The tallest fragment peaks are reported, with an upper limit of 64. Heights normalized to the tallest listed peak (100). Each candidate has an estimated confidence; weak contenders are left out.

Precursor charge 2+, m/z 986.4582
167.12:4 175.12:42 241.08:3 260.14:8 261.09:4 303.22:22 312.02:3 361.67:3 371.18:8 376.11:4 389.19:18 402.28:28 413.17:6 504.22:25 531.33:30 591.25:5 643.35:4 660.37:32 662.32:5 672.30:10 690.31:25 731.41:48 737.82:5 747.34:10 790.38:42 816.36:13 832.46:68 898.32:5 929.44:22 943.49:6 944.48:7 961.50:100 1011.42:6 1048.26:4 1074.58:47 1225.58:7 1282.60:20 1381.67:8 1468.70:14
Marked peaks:
mz,ion
961.50,y8
832.46,y7
731.41,y6
1074.58,y9
175.12,y1
660.37,y5
531.33,y4
402.28,y3
504.22,b4
690.31,b6
303.22,y2
1282.60,y11
389.19,b3
1468.70,y13
672.30,b6-H2O
747.34,b7
1381.67,y12
371.18,b3-H2O
260.14,b2
1225.58,y10
944.48,y8-NH3
1011.42,b9
943.49,y8-H2O
662.32,a6
591.25,b5
898.32,b8
643.35,y5-NH3
261.09,int(ME)
Likeliest peptide: KMEDSVGC(triox)LETAEEVKR [good]
Mods: trioxidation on C8; Calculated monoisotopic mass: 1970.8925 Da; Mass error: +4.7 ppm; Bonds covered: 15 of 16; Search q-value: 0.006; Organism: Homo sapiens

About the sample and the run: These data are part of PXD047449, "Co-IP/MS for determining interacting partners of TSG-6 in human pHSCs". The material is from Homo sapiens. Experimental condition: material: primary hepatic stellate cells; treatment: vehicle (PBS); time: 2 h; extract: anti-His tag co-immunoprecipitation. Proteolytic enzyme: trypsin. Instrument = Orbitrap Fusion; fragmentation = HCD.